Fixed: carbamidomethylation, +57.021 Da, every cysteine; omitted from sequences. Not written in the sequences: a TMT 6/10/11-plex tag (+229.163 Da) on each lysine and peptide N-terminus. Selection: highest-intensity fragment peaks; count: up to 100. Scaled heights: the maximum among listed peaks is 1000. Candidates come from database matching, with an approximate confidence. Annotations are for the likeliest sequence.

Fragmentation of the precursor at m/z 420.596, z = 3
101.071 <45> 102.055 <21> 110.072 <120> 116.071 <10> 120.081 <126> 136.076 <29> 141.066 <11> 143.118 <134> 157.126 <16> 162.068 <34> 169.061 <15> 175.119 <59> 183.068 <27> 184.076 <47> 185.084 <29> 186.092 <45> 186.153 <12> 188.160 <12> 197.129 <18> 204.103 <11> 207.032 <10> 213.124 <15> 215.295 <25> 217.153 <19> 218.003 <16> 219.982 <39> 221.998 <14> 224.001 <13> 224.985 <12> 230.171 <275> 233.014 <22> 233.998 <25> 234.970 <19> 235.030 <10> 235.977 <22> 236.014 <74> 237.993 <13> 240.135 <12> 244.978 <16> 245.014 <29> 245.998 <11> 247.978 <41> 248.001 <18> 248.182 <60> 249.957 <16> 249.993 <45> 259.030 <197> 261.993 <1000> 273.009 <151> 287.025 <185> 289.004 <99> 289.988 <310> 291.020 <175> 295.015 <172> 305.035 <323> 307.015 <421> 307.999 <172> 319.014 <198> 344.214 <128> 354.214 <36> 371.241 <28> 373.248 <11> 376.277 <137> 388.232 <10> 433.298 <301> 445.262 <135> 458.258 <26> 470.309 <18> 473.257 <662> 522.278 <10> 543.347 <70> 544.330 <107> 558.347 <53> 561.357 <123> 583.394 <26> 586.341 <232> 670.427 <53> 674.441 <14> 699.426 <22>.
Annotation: y1 at 376.277, y2 at 433.298, y2^2 at 217.153, y3 at 561.357, y4 at 674.441, b1 at 344.214, b2 at 473.257, b3 at 586.341, b4 at 699.426, y3-H2O at 543.347, y3-NH3 at 544.330, a2 at 445.262, a3 at 558.347, immonium Q at 101.071, immonium E at 102.055, intact tag at 230.171
Rank 1: NEILQGK [firm]
PTMs: only the fixed ones
Formula: C50[13C]8H100N12[15N]2O16
Monoisotopic mass: 1258.7651 Da
Species: Homo sapiens

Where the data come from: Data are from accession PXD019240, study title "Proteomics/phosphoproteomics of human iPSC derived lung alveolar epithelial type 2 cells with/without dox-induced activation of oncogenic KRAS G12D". Source species: Homo sapiens. The sample: strain: iPSC line with NKX2-1 GFP and SFTPC tdTomato reporters; material: iPSC-derived alveolar epithelial type 2 cells; genotype: doxycycline-inducible KRAS G12D in AAVS1; extract: whole proteome; tmt mix: doxycycline vs vehicle. Proteins were cut into peptides with trypsin. Mass spectrometer: Q Exactive HF-X. Fragment peaks have been charge-reduced to 1+ wherever their charge could be determined.